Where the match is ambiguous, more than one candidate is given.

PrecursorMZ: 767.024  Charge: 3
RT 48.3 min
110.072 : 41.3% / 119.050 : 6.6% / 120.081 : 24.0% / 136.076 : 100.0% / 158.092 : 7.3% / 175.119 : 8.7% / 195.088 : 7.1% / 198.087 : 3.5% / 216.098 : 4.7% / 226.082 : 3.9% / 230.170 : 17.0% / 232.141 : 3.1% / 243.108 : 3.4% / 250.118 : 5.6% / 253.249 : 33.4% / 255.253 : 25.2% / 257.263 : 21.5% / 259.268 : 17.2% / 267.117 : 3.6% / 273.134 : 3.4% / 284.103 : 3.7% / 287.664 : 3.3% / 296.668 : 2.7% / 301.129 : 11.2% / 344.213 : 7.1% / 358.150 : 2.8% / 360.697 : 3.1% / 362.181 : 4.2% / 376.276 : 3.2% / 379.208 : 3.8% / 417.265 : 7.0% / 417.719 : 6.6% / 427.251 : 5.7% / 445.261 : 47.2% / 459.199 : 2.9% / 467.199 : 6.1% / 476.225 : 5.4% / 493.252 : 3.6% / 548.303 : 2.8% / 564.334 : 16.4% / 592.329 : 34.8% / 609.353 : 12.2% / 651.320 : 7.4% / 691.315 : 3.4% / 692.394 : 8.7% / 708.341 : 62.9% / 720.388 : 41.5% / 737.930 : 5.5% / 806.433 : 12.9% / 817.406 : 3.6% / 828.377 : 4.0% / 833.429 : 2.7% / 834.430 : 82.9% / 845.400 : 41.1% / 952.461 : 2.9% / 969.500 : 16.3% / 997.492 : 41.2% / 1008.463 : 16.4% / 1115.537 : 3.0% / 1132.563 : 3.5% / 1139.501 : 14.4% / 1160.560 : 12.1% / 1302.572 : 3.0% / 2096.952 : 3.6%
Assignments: 175.119 (y1 +R) | 232.141 (y2 +G) | 379.208 (y3 +F) | 493.252 (y4 +N) | 651.320 (y6 +GT) | 708.341 (y7 +G) | 845.400 (y8 +H) | 1008.463 (y9 +Y) | 1139.501 (y10 +M) | 1302.572 (y11 +Y) | 344.213 (b2 +(tmt)-GG) | 445.261 (b3 +T) | 592.329 (b4 +F) | 720.388 (b5 +Q) | 834.430 (b6 +N) | 997.492 (b7 +Y) | 1160.560 (b8 +Y) | 158.092 (y1-NH3) | 362.181 (y3-NH3) | 476.225 (y4-NH3) | 691.315 (y7-NH3) | 828.377 (y8-NH3) | 427.251 (b3-H2O) | 817.406 (b6-NH3) | 417.265 (a3) | 564.334 (a4) | 692.394 (a5) | 806.433 (a6) | 969.500 (a7) | 1132.563 (a8) | 195.088 (HG internal) | 198.087 (TN-H2O internal) | 216.098 (TN internal) | 243.108 (QN internal) | 273.134 (YH-CO internal) | 301.129 (YH internal) | 358.150 (YHG internal) | 110.072 (immonium H) | 120.081 (immonium F) | 136.076 (immonium Y) | 230.170 (tag ion)
Leading candidate: (tmt)-GGTFQNYYMYHGGTNFGR [very high, 99%]
Modifications: a TMT 6/10/11-plex tag on the N-terminus
Chemical formula: C101[13C]4H144N27[15N]O29S
Intensity explained: 80%
Residues the ladder does not order: G1-G2, G13-T14

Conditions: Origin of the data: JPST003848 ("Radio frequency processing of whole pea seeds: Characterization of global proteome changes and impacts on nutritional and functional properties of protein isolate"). Organism: Lathyrus oleraceus subsp. oleraceus. Sample conditions: material: seed protein isolate. Proteolytic enzyme: trypsin. The experiment used Q Exactive as its mass spectrometer.